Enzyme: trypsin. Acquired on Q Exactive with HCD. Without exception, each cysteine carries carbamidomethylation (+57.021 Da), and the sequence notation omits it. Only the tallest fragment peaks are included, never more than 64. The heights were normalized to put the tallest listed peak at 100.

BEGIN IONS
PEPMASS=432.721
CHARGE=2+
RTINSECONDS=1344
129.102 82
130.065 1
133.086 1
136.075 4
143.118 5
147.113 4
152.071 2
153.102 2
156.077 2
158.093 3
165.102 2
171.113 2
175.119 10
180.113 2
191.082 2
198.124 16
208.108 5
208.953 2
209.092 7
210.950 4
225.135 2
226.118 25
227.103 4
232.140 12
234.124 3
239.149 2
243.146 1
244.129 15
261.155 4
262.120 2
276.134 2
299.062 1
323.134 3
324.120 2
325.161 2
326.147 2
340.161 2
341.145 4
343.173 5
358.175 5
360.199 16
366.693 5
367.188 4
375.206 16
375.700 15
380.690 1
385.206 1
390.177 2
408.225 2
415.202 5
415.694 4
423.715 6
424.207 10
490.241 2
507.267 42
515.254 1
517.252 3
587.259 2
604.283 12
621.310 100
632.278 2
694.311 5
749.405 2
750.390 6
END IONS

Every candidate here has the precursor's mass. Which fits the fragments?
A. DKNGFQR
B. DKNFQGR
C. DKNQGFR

Chosen: B (DKNFQGR).

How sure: 0.99
Fragment annotation: 158.093 (y1-NH3), 175.119 (y1), 226.118 (b2-H2O), 227.103 (b2-NH3), 232.140 (y2), 234.124 (internal NF-CO), 243.146 (internal KN), 244.129 (b2), 262.120 (internal NF), 276.134 (internal FQ), 340.161 (b3-H2O), 341.145 (b3-NH3), 343.173 (y3-NH3), 358.175 (b3), 360.199 (y3), 366.693 (y6-NH3²⁺), 375.206 (y6²⁺), 390.177 (internal NFQ), 423.715 (parent-H2O²⁺), 424.207 (parent-NH3²⁺), 490.241 (y4-NH3), 507.267 (y4), 604.283 (y5-NH3), 621.310 (y5), 749.405 (y6)